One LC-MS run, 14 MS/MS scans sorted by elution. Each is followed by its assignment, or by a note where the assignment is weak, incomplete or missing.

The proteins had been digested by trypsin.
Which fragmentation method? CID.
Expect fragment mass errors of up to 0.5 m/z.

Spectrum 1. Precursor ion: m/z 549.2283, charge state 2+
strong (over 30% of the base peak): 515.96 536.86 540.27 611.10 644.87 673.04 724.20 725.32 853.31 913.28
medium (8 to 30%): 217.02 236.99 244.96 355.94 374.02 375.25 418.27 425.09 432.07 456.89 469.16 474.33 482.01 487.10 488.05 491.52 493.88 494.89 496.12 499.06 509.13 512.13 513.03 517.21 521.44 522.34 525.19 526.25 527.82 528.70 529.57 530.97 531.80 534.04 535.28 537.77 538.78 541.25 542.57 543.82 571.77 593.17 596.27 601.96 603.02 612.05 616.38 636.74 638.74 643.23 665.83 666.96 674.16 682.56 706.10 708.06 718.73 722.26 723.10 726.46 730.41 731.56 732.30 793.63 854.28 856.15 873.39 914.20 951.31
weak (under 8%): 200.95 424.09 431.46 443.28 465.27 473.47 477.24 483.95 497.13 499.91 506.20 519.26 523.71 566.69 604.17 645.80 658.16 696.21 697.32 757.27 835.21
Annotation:
425.09 y3
496.12 y4
611.10 y5
724.20 y6
853.31 y7
244.96 b2
374.02 b3
487.10 b4
673.04 b6
951.31 b8
593.17 y5-H2O
835.21 y7-H2O
355.94 b3-H2O
217.02 a2
540.27 precursor-H2O²⁺
497.13 y4 M+1
612.05 y5 M+1
674.16 b6 M+1
854.28 y7 M+1
Likeliest peptide: N[Deamidated]EELDAMM[Oxidation]K
Confidence: low
Next best: N[Deamidated]EELDAM[Oxidation]MK - low
Too few site-determining ions to place the modification firmly.

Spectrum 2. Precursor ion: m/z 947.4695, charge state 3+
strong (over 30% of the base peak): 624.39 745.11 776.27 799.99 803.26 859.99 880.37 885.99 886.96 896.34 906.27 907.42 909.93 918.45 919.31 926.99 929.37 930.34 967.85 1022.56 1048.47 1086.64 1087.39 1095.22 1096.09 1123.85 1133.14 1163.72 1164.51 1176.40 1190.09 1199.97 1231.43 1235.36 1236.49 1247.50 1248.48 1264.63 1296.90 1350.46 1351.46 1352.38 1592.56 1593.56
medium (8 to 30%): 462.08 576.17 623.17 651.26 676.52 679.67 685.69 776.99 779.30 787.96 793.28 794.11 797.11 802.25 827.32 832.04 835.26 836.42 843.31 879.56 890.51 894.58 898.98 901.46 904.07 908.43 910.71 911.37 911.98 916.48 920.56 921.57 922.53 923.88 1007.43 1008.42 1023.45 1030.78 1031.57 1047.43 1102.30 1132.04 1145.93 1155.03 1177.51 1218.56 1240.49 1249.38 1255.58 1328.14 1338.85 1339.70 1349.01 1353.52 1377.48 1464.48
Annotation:
462.08 y4
576.17 y5
803.26 y7
918.45 y8
1047.43 y9
1176.40 y10
1247.50 y11
624.39 y11²⁺
745.11 y13²⁺
802.25 y14²⁺
859.99 y15²⁺
916.48 y16²⁺
1030.78 y18²⁺
1095.22 y19²⁺
1199.97 y21²⁺
799.99 y21³⁺
1328.14 y23²⁺
885.99 y23³⁺
779.30 b7
907.42 b8
1236.49 b11
1351.46 b12
676.52 b12²⁺
1464.48 b13
1592.56 b14
797.11 b14²⁺
1240.49 b22²⁺
1296.90 b23²⁺
901.46 y8-NH3
908.43 b8 M+1
1177.51 y10 M+1
1248.48 y11 M+1
1352.38 b12 M+1
1593.56 b14 M+1
Likeliest peptide: ALQEAHQ[Deamidated]QTLDDLQAEEDKVNTLTK via the M+1 peak
Confidence: low
Next best: ALQEAHQ[Deamidated]Q[Deamidated]TLDDLQAEEDKVNTLTK - very low; ALQEAHQ[Deamidated]QTLDDLQAEEDKVN[Deamidated]TLTK - very low; ALQEAHQ[Deamidated]QTLDDLQ[Deamidated]AEEDKVNTLTK - very low

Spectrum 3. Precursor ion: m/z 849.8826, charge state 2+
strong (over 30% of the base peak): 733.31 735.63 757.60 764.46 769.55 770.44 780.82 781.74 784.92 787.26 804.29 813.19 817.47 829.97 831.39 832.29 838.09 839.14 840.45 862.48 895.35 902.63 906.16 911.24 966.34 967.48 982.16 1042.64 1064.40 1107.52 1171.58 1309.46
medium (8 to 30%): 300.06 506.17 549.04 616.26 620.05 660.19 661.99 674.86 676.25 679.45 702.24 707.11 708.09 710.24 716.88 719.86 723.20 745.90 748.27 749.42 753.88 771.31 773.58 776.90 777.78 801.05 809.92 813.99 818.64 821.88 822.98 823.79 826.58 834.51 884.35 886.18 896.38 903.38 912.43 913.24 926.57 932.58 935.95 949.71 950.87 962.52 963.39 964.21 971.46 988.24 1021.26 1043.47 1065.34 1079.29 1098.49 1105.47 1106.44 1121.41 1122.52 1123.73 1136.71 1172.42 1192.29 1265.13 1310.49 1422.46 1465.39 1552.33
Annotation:
895.35 y8
966.34 y9
1309.46 y12
1422.46 y13
620.05 b5
733.31 b6
804.29 b7
1465.39 b13
676.25 y6-H2O
896.38 y8 M+1
967.48 y9 M+1
1310.49 y12 M+1
Likeliest peptide: M[Oxidation]EIDDLASNMETVSK
Confidence: medium
Next best: M[Oxidation]EIN[Deamidated]DLASNMETVSK - very low
More than one sequence is compatible with the scan.

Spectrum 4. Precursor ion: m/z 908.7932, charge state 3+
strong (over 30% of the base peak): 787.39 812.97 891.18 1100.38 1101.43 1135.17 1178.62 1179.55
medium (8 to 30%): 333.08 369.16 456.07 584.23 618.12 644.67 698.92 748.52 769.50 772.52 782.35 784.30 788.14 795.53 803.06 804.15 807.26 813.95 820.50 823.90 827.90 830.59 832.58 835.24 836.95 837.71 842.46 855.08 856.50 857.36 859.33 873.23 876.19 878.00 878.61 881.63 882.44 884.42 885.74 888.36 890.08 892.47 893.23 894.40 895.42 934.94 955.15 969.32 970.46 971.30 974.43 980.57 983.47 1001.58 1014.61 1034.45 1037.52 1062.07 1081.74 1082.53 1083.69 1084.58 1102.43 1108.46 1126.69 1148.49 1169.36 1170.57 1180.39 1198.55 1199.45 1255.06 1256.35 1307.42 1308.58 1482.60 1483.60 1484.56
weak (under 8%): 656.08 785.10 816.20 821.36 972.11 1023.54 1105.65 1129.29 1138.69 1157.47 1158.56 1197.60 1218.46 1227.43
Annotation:
369.16 y3
456.07 y4
584.23 y5
784.30 y7
969.32 y9
1197.60 y11
812.97 y16²⁺
873.23 b9
1100.38 b11
1157.47 b12
698.92 b15²⁺
1014.61 b21²⁺
1135.17 b23²⁺
1178.62 b24²⁺
1227.43 b25²⁺
1062.07 b22-H2O²⁺
785.10 y7 M+1
1101.43 b11 M+1
Likeliest peptide: VASSSQELAQVGPAAMLN[Deamidated]GQSLQSPPR
Confidence: low
Next best: VASSSQELAQVGPAAMLNGQ[Deamidated]SLQSPPR - very low
Too few site-determining ions to place the modification firmly.

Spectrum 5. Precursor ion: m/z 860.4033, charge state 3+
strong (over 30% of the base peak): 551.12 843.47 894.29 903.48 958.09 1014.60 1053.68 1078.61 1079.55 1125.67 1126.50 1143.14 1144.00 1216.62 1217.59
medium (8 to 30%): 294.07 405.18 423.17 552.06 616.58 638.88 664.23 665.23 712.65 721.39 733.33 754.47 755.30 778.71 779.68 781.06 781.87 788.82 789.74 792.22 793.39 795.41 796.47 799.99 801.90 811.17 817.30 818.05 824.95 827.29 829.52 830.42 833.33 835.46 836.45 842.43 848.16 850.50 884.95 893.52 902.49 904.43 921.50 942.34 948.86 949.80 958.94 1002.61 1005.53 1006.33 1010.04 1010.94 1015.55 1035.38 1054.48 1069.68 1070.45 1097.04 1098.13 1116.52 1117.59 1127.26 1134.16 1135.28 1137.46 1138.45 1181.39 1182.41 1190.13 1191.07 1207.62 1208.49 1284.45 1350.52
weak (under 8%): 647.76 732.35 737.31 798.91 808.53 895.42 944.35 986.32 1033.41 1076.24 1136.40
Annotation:
294.07 y2
423.17 y3
551.12 y4
664.23 y5
793.39 y6
894.29 y7
1137.46 y9
1284.45 y10
1076.24 b11
647.76 b13²⁺
721.39 b14²⁺
778.71 b15²⁺
893.52 b17²⁺
958.09 b18²⁺
1014.60 b19²⁺
1078.61 b20²⁺
1143.14 b21²⁺
1216.62 b22²⁺
552.06 y4 M+1
665.23 y5 M+1
895.42 y7 M+1
1138.45 y9 M+1
Likeliest peptide: RAGAEGSSNVFSMFDQTQ[Deamidated]IQEFK via the M+1 peak
Confidence: medium
Next best: RAGAEGSSNVFSMFDQ[Deamidated]TQIQEFK via the M+1 peak - very low

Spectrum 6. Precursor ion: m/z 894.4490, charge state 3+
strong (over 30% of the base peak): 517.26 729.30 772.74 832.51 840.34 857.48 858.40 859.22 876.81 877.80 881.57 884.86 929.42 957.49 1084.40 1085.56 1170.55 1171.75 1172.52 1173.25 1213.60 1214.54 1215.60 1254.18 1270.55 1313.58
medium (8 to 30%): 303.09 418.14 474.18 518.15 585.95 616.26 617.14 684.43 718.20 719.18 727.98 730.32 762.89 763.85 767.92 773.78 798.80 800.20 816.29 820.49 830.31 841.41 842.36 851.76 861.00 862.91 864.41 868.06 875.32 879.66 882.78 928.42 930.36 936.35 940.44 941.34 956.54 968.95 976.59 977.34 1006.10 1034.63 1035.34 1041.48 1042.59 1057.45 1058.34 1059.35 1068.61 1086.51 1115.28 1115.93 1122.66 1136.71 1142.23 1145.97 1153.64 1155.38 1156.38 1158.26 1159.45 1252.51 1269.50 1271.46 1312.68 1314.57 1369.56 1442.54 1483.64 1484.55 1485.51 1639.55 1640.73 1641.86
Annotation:
729.30 y5
800.20 y6
928.42 y7
1041.48 y8
1155.38 y9
1170.55 y20²⁺
1270.55 b11
727.98 b13²⁺
763.85 b14²⁺
820.49 b15²⁺
876.81 b16²⁺
976.59 b18²⁺
1115.93 b20²⁺
1172.52 b21²⁺
868.06 b16-H2O²⁺
941.34 b8 or b17²⁺
730.32 y5 M+1
1156.38 y9 M+1
1271.46 b11 M+1
Likeliest peptide: LLNNGDKWEAEIAANIQADYLYR via the M+1 peak
Confidence: low
Next best: LLNNGDKWEAEIAANIQ[Deamidated]ADYLYR - low
A deamidated peptide is hard to tell from a heavier isotope of the unmodified one.

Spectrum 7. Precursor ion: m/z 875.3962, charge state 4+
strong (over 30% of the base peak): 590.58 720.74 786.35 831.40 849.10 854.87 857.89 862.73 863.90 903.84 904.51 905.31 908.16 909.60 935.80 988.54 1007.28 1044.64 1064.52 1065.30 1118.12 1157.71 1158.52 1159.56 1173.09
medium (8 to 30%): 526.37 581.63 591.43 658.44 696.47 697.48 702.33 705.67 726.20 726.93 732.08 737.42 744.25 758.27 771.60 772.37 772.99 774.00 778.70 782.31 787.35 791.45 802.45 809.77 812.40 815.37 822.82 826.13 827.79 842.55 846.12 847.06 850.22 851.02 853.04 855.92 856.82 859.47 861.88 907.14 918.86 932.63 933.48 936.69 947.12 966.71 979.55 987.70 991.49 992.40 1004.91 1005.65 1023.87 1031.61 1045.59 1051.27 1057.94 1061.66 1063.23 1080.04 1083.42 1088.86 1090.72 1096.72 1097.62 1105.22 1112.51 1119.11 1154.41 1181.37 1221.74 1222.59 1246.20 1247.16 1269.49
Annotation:
903.84 b16²⁺
1080.04 b20²⁺
1173.09 b22²⁺
1118.12 b30³⁺
1044.64 y19²⁺ or b19²⁺
Likeliest peptide: AHC[Carbamidomethyl]LSEVEHDTMPADLPAIAADFVEDQEVC[Carbamidomethyl]K via the M+1 peak
Confidence: fairly high

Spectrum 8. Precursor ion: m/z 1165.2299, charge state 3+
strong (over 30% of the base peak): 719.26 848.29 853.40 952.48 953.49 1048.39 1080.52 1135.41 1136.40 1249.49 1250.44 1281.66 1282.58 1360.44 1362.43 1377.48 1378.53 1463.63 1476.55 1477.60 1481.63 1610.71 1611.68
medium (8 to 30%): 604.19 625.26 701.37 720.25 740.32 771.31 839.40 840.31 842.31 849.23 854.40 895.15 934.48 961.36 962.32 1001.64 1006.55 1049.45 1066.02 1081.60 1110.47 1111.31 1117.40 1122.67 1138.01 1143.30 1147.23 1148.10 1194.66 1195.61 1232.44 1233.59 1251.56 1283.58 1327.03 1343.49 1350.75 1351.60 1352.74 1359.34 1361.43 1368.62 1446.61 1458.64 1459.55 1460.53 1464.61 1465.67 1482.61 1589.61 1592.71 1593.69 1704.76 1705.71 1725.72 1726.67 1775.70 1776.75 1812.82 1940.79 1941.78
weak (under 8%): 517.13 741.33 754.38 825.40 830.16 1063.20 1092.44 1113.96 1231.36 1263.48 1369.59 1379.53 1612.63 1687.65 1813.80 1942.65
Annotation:
771.31 y7
842.31 y8
1351.60 y13
1249.49 b11
625.26 b11²⁺
1122.67 b20²⁺
1194.66 b22²⁺
1327.03 b24²⁺
1362.43 b25²⁺
754.38 y7-NH3
825.40 y8-NH3
1006.55 b18-H2O²⁺
Likeliest peptide: M[Oxidation]FIIDKVDGDVCSLNEFSITGSTYAPEGEVLK
Confidence: fairly high

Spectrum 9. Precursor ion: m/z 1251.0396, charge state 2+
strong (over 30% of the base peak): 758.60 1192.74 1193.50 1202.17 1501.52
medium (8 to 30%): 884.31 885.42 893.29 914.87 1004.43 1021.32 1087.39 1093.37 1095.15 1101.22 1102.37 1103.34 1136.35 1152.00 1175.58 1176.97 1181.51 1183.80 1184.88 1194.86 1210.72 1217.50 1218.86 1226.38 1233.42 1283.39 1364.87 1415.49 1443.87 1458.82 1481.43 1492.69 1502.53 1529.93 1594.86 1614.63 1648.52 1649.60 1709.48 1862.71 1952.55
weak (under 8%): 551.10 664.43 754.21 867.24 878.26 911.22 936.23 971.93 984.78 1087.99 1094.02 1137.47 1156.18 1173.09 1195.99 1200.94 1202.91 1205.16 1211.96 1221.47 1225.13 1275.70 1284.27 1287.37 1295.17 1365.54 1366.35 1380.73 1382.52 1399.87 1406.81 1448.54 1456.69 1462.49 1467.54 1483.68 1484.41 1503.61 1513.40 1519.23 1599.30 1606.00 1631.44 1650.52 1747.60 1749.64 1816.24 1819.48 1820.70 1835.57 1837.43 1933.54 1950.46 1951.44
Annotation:
551.10 y4
893.29 y7
1021.32 y8
1136.35 y9
1283.39 y10
1501.52 y12
1648.52 y13
1747.60 y14
1709.48 b16
1837.43 b17
1484.41 y12-NH3
1102.37 y19-H3PO4²⁺
1382.52 b14-H3PO4
1462.49 b14-H2O
1819.48 b17-H2O
1933.54 b18-NH3
1087.39 y18²⁺ or b11
1202.17 precursor-H3PO4²⁺
1137.47 y9 M+1
1284.27 y10 M+1
1502.53 y12 M+1
1649.60 y13 M+1
Likeliest peptide: AGAEGS[Phospho]SNVFSMFDQTQIQEFK
Confidence: low
Next best: AGAEGSS[Phospho]NVFSMFDQTQIQEFK - low
Too few site-determining ions to place the modification firmly.

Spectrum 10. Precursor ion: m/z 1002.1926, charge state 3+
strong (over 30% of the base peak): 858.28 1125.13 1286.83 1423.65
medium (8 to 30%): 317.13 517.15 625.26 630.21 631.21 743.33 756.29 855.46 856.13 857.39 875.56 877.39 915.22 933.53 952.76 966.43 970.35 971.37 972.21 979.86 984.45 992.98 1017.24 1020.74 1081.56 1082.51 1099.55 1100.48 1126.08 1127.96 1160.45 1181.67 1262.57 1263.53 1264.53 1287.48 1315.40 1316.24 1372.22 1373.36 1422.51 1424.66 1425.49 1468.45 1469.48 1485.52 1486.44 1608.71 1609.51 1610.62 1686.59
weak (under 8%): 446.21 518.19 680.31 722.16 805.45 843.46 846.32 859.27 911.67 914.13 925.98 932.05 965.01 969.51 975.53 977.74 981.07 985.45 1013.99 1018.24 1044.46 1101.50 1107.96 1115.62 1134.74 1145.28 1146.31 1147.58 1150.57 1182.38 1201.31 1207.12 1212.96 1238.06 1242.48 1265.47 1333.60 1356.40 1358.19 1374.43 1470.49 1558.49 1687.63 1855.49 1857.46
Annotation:
446.21 y7²⁺
1333.60 y11
1017.24 y17²⁺
1081.56 y18²⁺
1125.13 y19²⁺
1181.67 y20²⁺
1238.06 y21²⁺
1286.83 y22²⁺
858.28 y22³⁺
1315.40 y23²⁺
877.39 y23³⁺
1372.22 y24²⁺
915.22 y24³⁺
756.29 b7
843.46 b8
1013.99 b18²⁺
1358.19 b24²⁺
625.26 b6-H2O
Likeliest peptide: FDLGPLLSEPLVLYNQNLSNRPSFN[Deamidated]R
Confidence: low
Next best: FDLGPLLSEPLVLYNQNLSN[Deamidated]RPSFNR - very low; FDLGPLLSEPLVLYNQN[Deamidated]LSNRPSFNR - very low; FDLGPLLSEPLVLYNQ[Deamidated]NLSNRPSFNR - very low
Too few site-determining ions to place the modification firmly.

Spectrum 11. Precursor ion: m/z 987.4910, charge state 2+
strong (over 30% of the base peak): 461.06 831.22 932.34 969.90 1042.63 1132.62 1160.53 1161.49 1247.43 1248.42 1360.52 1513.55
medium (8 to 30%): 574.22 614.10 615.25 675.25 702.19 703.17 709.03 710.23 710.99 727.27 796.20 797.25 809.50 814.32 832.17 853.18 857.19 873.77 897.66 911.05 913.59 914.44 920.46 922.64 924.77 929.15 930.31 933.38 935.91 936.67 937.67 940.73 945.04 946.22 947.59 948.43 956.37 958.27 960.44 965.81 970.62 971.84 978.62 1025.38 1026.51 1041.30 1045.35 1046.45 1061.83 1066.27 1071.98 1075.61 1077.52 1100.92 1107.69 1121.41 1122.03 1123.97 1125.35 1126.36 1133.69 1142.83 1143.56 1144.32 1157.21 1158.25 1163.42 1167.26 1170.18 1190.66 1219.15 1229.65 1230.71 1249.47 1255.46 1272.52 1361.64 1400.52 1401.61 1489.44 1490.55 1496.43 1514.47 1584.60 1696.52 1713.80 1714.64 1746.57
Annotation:
461.06 y5
574.22 y6
702.19 y7
831.22 y8
932.34 y9
1045.35 y10
1160.53 y11
1247.43 y12
1360.52 y13
1489.44 y14
1746.57 y16
873.77 y16²⁺
930.31 y17²⁺
614.10 b5
727.27 b6
814.32 b7
929.15 b8
1272.52 b11
1400.52 b12
1513.55 b13
1584.60 b14
1713.80 b15
710.23 b6-NH3
796.20 b7-H2O
1125.35 b10-H2O
1126.36 b10-NH3
978.62 precursor-H2O²⁺
703.17 y7 M+1
832.17 y8 M+1
933.38 y9 M+1
1161.49 y11 M+1
1248.42 y12 M+1
1361.64 y13 M+1
1401.61 b12 M+1
1490.55 y14 M+1
1514.47 b13 M+1
1714.64 b15 M+1
Likeliest peptide: NLQ[Deamidated]QEISDLTEQIAEGGK
Confidence: medium
Next best: NLQQ[Deamidated]EISDLTEQIAEGGK - very low; N[Deamidated]LQQEISDLTEQIAEGGK - very low
Too few site-determining ions to place the modification firmly.

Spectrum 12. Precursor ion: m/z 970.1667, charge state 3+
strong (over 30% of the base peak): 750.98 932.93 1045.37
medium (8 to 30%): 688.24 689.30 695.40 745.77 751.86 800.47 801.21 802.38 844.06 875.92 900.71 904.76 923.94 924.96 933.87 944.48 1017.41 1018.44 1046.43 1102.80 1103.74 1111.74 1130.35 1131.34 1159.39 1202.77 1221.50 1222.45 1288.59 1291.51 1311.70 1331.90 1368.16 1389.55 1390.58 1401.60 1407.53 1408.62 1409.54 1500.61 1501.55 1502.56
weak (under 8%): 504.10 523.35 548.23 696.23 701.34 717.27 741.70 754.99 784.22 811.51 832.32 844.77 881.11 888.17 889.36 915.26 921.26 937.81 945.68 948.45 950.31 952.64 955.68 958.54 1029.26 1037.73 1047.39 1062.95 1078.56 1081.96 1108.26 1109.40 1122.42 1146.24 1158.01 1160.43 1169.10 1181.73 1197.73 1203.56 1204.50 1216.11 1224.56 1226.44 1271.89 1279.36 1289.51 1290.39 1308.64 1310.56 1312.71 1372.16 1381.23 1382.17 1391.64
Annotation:
717.27 y7
832.32 y8
1017.41 y10
1130.35 y11
1500.61 y14
750.98 y14²⁺
800.47 y15²⁺
844.06 y16²⁺
900.71 y17²⁺
1202.77 y22²⁺
504.10 b5
1221.50 b11
1308.64 b12
1407.53 b13
1224.56 b23²⁺
1204.50 b11-NH3
1291.51 b12-NH3
1389.55 b13-H2O
1390.58 b13-NH3
695.40 b13-H2O²⁺
1018.44 y10 M+1
1131.34 y11 M+1
1222.45 b11 M+1
1391.64 b13-NH3 M+1
1408.62 b13 M+1
1501.55 y14 M+1
Likeliest peptide: GLYGINEDVFLSVPC[Carbamidomethyl]ILGQN[Deamidated]GISDVVK via the M+1 peak
Confidence: fairly high

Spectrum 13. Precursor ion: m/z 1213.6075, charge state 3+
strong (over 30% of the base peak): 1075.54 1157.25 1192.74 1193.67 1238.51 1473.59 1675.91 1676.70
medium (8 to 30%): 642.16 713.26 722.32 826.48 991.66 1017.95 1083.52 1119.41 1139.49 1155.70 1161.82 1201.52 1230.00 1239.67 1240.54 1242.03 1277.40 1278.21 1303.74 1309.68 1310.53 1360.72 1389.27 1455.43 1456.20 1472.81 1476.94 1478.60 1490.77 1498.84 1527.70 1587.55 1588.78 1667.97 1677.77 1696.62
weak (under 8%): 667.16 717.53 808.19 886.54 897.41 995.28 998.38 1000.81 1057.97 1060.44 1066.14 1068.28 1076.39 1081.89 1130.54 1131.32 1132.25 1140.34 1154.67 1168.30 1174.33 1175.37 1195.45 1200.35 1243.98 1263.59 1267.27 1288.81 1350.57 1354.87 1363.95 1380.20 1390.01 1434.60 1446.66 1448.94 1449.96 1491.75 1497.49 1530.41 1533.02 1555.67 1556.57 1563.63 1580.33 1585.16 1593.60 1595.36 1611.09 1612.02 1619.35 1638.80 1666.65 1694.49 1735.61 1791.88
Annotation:
642.16 y5
713.26 y6
826.48 y7
897.41 y8
998.38 y9
1434.60 y12
1563.63 y13
1083.52 y18²⁺
1139.49 b11
1238.51 b12
1309.68 b13
1472.81 b14
1587.55 b15
1498.84 b27²⁺
1140.34 b11 M+1
1239.67 b12 M+1
Likeliest peptide: DLILLVNDTAAVAYDPM[Oxidation]ENEC[Carbamidomethyl]YLTALAEQIPR via the M+1 peak
Confidence: medium
Next best: DLILLVNDTAAVAYDP[Oxidation]MENEC[Carbamidomethyl]YLTALAEQIPR via the M+1 peak - very low
Too few site-determining ions to place the modification firmly.

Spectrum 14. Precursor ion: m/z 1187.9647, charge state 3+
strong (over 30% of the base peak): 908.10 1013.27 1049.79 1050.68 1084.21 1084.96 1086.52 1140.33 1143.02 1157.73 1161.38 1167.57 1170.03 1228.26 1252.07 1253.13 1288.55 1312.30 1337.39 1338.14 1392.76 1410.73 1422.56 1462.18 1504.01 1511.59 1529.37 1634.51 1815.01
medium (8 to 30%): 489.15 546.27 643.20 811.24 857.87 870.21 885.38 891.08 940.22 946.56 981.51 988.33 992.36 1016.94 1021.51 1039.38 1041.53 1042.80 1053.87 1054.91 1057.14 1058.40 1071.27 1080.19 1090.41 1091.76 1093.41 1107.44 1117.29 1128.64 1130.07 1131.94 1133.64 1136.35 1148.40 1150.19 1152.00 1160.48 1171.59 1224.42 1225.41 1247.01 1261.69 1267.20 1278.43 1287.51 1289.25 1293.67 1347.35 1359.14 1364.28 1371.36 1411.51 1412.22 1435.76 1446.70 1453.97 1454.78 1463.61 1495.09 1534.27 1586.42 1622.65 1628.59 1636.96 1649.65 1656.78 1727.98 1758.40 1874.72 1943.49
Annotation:
1636.96 y16
1086.52 y21²⁺
1143.02 y22²⁺
1224.42 y23²⁺
1288.55 y25²⁺
1462.18 y28²⁺
1511.59 y29²⁺
1058.40 b10
1359.14 b26²⁺
1435.76 y14-NH3
1261.69 b12-NH3
1041.53 b10-NH3 or y20-H2O²⁺
Likeliest peptide: AEQLVVTFVAGYIAGVFC[Carbamidomethyl]AIVSHPADSVVSVLN[Deamidated]K
Confidence: very low
Next best: AEQ[Deamidated]LVVTFVAGYIAGVFC[Carbamidomethyl]AIVSHPADSVVSVLNK - very low; AEQLVVTFVAGYIAGVFC[Carbamidomethyl]AIVSHPADSVVSVLNK via the M+1 peak - very low